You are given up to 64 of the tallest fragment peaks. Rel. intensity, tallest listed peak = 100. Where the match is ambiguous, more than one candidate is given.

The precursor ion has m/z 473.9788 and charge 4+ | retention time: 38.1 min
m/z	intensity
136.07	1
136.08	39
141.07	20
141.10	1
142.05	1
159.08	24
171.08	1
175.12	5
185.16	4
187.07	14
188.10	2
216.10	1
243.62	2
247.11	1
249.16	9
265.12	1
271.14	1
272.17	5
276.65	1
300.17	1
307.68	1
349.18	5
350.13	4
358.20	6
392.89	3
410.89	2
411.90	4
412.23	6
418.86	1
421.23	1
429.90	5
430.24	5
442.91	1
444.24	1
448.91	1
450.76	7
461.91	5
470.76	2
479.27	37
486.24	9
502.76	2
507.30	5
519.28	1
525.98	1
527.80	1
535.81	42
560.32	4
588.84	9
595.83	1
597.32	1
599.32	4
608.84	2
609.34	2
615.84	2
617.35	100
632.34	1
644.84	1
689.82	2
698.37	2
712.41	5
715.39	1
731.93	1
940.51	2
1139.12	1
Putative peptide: NTGK[+114.0429]MENYELIHSSR (99%)
Elemental formula: C78H125N25O28S
Calculated mass: 1891.8847 Da
Precursor error: +0.8 ppm
Intensity explained: 18%
Bonds covered: 9 of 14
Source protein: Nischarin (Nisch, Q80TM9)
Residues: 1389-1403
Protein's organism: Mus musculus
Measured neutral mass: 1891.886 Da
Labelled peaks: imm(Y) = 136.08; y1 = 175.12; a2 = 188.10; b2 = 216.10; y4++ = 243.62; y5++ = 300.17; y3 = 349.18; y7++ = 421.23; y4 = 486.24; y8++ = 502.76; y5 = 599.32; y11++ = 689.82; y6 = 712.41

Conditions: This sample is of Mus musculus origin. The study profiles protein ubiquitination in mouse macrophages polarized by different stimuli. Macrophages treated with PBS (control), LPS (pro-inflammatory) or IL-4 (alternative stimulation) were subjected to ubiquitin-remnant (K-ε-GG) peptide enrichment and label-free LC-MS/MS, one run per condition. Sample details: material: macrophages; treatment: interleukin-4; extract: K-ε-GG ubiquitin remnant peptide enrichment. Enzymatic digestion was performed using trypsin. Instrument = Q Exactive; fragmentation = HCD.